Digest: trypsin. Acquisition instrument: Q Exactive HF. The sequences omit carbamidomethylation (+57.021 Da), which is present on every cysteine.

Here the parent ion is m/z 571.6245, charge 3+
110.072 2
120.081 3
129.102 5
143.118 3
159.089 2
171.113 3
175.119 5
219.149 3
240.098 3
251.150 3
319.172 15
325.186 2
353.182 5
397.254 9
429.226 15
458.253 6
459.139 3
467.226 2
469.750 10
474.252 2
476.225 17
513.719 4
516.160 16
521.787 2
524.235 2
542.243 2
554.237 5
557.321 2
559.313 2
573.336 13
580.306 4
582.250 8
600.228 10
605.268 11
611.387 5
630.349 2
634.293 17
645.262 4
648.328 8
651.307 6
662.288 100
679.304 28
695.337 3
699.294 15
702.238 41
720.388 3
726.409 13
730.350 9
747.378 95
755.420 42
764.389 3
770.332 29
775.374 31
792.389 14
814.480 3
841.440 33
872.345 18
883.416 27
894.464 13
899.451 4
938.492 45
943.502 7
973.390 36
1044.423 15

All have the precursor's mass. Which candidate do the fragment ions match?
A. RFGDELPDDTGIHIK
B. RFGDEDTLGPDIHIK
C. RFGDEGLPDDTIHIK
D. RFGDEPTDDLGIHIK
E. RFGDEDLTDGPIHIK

Answer: C
The b and y ions that match come to 3 for A, 3 for B, 10 for C, 3 for D and 3 for E.

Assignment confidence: 99%
Fragment ions:
397.254: y3 +HIK
611.387: y5 +TI
726.409: y6 +D
841.440: y7 +D
938.492: y8 +P
469.750: y8 2+
476.225: b4
605.268: b5 +E
662.288: b6 +G
775.374: b7 +L
129.102: y1-H2O
645.262: b6-NH3
634.293: a6
747.378: a7
467.226: DTIH internal
542.243: PDDTI internal
679.304: PDDTIH internal
110.072: immonium H
120.081: immonium F